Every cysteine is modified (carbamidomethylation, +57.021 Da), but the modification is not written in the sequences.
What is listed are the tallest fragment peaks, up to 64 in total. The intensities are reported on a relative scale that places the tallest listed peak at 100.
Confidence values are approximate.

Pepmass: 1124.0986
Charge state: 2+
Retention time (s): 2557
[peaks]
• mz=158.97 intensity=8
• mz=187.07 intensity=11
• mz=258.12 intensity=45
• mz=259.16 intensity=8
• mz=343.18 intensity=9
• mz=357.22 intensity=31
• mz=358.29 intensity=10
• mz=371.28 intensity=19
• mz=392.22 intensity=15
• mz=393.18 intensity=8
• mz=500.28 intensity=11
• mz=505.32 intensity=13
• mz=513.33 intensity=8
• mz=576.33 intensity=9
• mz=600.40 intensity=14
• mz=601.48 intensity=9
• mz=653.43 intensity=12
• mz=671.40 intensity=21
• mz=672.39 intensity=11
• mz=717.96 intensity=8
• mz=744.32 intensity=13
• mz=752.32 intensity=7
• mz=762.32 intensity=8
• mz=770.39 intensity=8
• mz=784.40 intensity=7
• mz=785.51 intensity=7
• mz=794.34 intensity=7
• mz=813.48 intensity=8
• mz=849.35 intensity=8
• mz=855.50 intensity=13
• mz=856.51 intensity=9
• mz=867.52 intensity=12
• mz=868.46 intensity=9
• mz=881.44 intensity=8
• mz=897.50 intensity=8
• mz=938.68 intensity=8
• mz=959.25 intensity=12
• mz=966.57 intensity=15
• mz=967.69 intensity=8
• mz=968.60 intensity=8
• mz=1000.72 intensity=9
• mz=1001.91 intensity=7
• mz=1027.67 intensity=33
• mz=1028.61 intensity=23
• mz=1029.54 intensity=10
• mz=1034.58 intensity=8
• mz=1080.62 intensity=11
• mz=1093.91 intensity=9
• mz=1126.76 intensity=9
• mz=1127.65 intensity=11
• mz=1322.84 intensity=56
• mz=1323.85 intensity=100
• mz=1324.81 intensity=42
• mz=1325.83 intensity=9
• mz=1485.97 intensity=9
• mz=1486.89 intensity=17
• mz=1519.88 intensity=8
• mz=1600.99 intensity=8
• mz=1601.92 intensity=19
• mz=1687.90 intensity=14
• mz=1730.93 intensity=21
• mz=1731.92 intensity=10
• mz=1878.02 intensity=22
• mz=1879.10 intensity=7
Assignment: SVALFEDYPVVGDAIASGVPLK - 99%
PTMs: none | Mass error: -0.4 ppm | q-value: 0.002 | Observed mass: 2246.183 Da | Specificity: one end was not made by the enzyme | Order taken from the database: F5-E6, P9-V10, G12-D13, G18-V19, P20-K22
Assignments: a2 (158.97), b2 (187.07), b3 (258.12), a4 (343.18), y3 (357.22), y3 iso1 (358.29), b4 (371.28), b5-H2O (500.28), y11-H2O++ (505.32), y5 (513.33), y6 (600.40), y7-H2O (653.43), y7 (671.40), y7 iso1 (672.39), b7-H2O (744.32), b7 (762.32), y8 (784.40), y9 (855.50), a8 (897.50), y11 (1027.67), y11 iso1 (1028.61), y21++ (1080.62), y12 (1126.76), y14 (1322.84), y15 (1485.97), y16 (1600.99)

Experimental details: The digest was prepared with trypsin. Data were collected with HCD fragmentation on Orbitrap Fusion Lumos. Fragments were measured at unit resolution, so match them within 0.5 m/z.